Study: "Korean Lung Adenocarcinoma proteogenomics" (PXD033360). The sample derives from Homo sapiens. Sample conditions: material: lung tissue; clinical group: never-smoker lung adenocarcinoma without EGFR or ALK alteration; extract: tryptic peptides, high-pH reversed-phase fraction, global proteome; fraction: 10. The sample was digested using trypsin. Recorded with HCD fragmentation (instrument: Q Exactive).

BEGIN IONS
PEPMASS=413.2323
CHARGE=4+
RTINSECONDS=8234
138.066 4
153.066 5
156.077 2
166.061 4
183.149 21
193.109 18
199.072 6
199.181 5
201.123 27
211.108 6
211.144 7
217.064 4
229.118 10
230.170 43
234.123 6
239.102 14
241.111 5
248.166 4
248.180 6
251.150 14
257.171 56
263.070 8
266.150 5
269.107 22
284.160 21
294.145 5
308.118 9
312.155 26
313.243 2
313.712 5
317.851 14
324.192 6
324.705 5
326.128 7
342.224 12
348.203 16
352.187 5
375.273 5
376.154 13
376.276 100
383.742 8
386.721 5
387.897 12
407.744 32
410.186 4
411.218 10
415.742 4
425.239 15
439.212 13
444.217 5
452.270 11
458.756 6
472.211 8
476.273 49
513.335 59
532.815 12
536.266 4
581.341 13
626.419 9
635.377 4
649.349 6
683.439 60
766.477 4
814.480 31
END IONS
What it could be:
  M(+15.99)DLLPLHMGLHK(+229.16), secure
PTMs: oxidation on M1 and a TMT 6/10/11-plex tag on K12 | Elemental formula: C71[13C]4H125N18[15N]O18S2 | Theoretical neutral mass: 1648.8996 Da | Matched intensity: 78% | Bond coverage: 10 of 11 | Protein match: Protein-glutamine gamma-glutamyltransferase 2 (TGM2, P21980) | Position in protein: 652-663
Labelled peaks: 376.276 -> y1 +K(+229.16), 513.335 -> y2 +H, 257.171 -> y2^2, 626.419 -> y3 +L, 313.712 -> y3^2, 683.439 -> y4 +G, 342.224 -> y4^2, 814.480 -> y5 +M, 407.744 -> y5^2, 476.273 -> y6^2 +H, 317.851 -> y6^3, 532.815 -> y7^2 +L, 581.341 -> y8^2 +P, 387.897 -> y8^3, 263.070 -> b2 +M(+15.99)D, 376.154 -> b3 +L, 199.072 -> b2-64, 312.155 -> b3-64, 425.239 -> b4-64, 635.377 -> b6-64, 183.149 -> int(LP-28), 201.123 -> int(DL-28), 211.144 -> int(LP), 229.118 -> int(DL), 241.111 -> int(HM-28), 251.150 -> int(LH), 269.107 -> int(HM), 326.128 -> int(HMG), 348.203 -> int(PLH), 439.212 -> int(LHMG), 536.266 -> int(PLHMG), 649.349 -> int(PLHMGL), 230.170 -> tag ion